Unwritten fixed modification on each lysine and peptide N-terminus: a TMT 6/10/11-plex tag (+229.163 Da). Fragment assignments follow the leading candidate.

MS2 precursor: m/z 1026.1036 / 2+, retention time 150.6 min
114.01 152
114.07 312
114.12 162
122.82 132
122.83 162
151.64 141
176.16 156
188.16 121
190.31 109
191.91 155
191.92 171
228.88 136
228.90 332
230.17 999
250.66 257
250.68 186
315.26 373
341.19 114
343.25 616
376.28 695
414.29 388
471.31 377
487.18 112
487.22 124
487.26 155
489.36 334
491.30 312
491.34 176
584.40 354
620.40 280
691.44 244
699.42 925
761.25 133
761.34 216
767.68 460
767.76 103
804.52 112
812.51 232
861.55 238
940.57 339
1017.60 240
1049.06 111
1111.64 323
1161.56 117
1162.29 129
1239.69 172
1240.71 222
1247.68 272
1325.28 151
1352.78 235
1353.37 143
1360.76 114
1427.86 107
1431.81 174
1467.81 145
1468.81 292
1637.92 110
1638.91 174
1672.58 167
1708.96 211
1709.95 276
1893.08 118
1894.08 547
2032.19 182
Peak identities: 376.28 is y(1), 489.36 is y(2), 620.40 is y(3), 691.44 is y(4), 804.52 is y(5), 861.55 is y(6), 1111.64 is y(8), 1239.69 is y(9), 1352.78 is y(10), 1467.81 is y(11), 1637.92 is y(13), 1708.96 is y(14), 343.25 is b(1), 414.29 is b(2), 471.31 is b(3), 584.40 is b(4), 699.42 is b(5), 812.51 is b(6), 940.57 is b(7), 1247.68 is b(10), 1431.81 is b(12), 315.26 is a(1), 230.17 is tag ion, 1638.91 is y(13) isotope, 1709.95 is y(14) isotope
Candidates, best first:
- IAGIDLQSYGLAMLK (confidence 99%)
Elemental formula: C88[13C]8H161N19[15N]2O25S
Theoretical neutral mass: 2050.1902 Da
Mass error: +1.2 ppm
Share of listed intensity explained: 54%
Cleavages seen: 13 of 14
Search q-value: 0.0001
Observed mass: 2050.193 Da
Order taken from the database: S8-Y9

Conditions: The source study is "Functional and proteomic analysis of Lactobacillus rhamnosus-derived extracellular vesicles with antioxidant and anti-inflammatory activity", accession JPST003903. Sample from Lacticaseibacillus rhamnosus. The sample: strain: BS-Pro-8 (KCTC 15876BP); material: bacterial vesicles (extracellular vesicles and cell-derived vesicles, pooled); method: TMT 6-plex, nano-LC C18, Orbitrap Exploris 480; tmt channels: extracellular vesicles and cell-derived vesicles. Protein digestion was performed with trypsin. Frag. method: HCD.